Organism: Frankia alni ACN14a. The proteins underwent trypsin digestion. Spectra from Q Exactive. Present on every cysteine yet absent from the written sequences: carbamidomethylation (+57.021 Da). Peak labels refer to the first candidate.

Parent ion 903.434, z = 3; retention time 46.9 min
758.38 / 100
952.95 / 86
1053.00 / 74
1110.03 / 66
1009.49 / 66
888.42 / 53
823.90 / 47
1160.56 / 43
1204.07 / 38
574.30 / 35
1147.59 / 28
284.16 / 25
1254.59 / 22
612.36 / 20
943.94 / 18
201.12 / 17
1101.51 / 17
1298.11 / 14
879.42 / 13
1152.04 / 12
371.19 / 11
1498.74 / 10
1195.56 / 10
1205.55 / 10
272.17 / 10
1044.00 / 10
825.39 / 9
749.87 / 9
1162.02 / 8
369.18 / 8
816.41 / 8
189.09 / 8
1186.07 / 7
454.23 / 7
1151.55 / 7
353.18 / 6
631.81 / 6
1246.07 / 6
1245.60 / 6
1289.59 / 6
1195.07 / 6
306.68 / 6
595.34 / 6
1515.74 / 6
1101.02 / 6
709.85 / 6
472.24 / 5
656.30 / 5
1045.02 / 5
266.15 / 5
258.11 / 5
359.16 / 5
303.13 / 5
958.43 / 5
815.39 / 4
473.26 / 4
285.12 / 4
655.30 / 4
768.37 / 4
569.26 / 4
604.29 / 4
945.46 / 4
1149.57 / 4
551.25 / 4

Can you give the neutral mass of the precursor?
Subtract 1.00728 from the m/z and multiply the result by 3: 2707.280 Da.

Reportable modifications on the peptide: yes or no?
None.

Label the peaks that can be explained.
- 272.17: y2 +PR
- 612.36: y5 +PSR
- 306.68: y5 2+
- 1147.59: y10
- 574.30: y10 2+
- 631.81: y11 2+ +D
- 709.85: y13 2+ +GV
- 758.38: y14 2+ +P
- 823.90: y15 2+ +M
- 888.42: y16 2+ +E
- 952.95: y17 2+ +E
- 1009.49: y18 2+ +L
- 1053.00: y19 2+ +S
- 1110.03: y20 2+ +N
- 1160.56: y21 2+ +T
- 1204.07: y22 2+ +S
- 1254.59: y23 2+ +T
- 1298.11: y24 2+ +S
- 201.12: b2 +LS
- 604.29: b6
- 595.34: y5-NH3
- 1245.60: y11-NH3
- 1498.74: y14-NH3
- 749.87: y14-NH3 2+
- 815.39: y15-NH3 2+
- 879.42: y16-H2O 2+
- 943.94: y17-H2O 2+
- 1044.00: y19-H2O 2+
- 1101.02: y20-H2O 2+
- 1101.51: y20-NH3 2+
- 1151.55: y21-H2O 2+
- 1152.04: y21-NH3 2+
- 1195.07: y22-H2O 2+
- 1195.56: y22-NH3 2+
- 1246.07: y23-NH3 2+
- 1289.59: y24-NH3 2+
- 284.16: b3-H2O
- 371.19: b4-H2O
- 472.24: b5-H2O
- 189.09: ST internal
- 285.12: STN-H2O internal
- 303.13: STN internal
- 369.18: PGVD internal

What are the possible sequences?
LSTSTNSLEEMPGVDTTFGEPSRPR (firm)

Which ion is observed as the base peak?
That's y14 2+ at m/z 758.38, in other words the last 14 residues (PGVDTTFGEPSRPR), charge 2+.

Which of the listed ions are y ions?
y2, y5, y10, y11, y13, y14, y15, y16, y17, y18, y19, y20, y21, y22, y23 and y24.

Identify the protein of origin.
Uncharacterized protein (FRAAL6767, Q0RAZ8), residues 229 to 253.